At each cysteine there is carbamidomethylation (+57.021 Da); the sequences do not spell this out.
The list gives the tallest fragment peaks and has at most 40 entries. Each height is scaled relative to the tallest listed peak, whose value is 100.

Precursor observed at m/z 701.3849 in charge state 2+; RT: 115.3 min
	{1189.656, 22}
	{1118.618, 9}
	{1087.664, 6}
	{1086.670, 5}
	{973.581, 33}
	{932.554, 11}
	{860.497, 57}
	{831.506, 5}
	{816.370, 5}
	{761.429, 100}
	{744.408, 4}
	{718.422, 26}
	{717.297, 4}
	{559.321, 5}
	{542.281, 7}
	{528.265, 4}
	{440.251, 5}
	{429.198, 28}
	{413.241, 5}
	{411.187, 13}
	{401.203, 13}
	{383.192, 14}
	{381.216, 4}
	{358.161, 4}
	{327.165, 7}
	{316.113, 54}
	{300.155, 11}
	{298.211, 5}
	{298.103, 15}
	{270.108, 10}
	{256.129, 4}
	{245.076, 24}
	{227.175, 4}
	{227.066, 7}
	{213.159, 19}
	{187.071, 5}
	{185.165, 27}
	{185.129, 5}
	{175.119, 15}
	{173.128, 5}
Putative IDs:
1) EDALIVPSAALFR	very likely
Mods: none
Elemental formula: C64H104N16O19
Precursor error: -7.9 ppm
Share of listed intensity explained: 79%
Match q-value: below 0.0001
Source protein: Efflux transporter, RND family, MFP subunit (SPO1497, Q5LTB7)
Protein positions: 342-354
Peak identities: 175.119 -> y1, 761.429 -> y7, 381.216 -> y7++, 860.497 -> y8, 973.581 -> y9, 1086.670 -> y10, 245.076 -> b2, 316.113 -> b3, 429.198 -> b4, 542.281 -> b5, 744.408 -> y7-NH3, 227.066 -> b2-H2O, 298.103 -> b3-H2O, 411.187 -> b4-H2O, 401.203 -> a4, 185.129 -> AL internal, 185.165 -> IV-CO internal, 187.071 -> DA internal, 213.159 -> IV internal, 227.175 -> LI internal, 256.129 -> PSA internal, 298.211 -> ALI internal, 300.155 -> DAL internal, 327.165 -> PSAA internal, 413.241 -> DALI internal, 440.251 -> PSAAL internal, 1087.664 -> y10 isotope

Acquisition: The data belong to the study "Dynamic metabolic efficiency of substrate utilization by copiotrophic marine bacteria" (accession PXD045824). The study covers Alteromonas macleodii and Ruegeria pomeroyi DSS-3. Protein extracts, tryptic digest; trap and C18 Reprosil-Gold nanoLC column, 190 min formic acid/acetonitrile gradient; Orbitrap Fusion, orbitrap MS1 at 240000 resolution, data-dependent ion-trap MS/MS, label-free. The protease here was trypsin. Instrument for these spectra: Orbitrap Fusion.